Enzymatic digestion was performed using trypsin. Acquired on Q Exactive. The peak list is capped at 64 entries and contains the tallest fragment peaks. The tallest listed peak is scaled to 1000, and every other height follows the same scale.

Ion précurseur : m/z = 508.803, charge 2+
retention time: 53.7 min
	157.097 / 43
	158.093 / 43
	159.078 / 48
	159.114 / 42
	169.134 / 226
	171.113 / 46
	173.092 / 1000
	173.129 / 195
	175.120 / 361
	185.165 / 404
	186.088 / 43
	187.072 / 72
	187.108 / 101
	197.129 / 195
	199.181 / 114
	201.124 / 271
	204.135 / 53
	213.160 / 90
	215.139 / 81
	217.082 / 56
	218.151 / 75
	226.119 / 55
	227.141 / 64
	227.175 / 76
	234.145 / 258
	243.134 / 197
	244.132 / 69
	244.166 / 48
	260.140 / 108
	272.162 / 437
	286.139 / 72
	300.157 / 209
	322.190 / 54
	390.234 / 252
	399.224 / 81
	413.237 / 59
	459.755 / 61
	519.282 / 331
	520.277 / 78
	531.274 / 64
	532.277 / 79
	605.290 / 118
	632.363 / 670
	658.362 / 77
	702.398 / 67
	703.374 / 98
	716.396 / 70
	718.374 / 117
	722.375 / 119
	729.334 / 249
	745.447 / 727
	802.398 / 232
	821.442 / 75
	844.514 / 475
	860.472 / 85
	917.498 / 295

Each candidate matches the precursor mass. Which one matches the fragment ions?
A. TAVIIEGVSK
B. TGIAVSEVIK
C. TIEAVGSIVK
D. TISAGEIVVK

Choice A (TAVIIEGVSK). In terms of matched b and y ions, the counts are 9 for A, 3 for B, 1 for C and 1 for D.

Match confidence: firm
Interpreted peaks: y2 234.145; y4 390.234; y5 519.282; y5++ 260.140; y6 632.363; y7 745.447; y8 844.514; b2 173.092; b3 272.162; a3 244.166; GV internal 157.097; EG-CO internal 159.078; VS-CO internal 159.114; AV internal 171.113; VI-CO internal 185.165; EG internal 187.072; VS internal 187.108; II-CO internal 199.181; VI internal 213.160; IE-CO internal 215.139; GVS-H2O internal 226.119; II internal 227.175; IE internal 243.134; GVS internal 244.132; EGV internal 286.139; IEG internal 300.157; IEGV internal 399.224; IIEG internal 413.237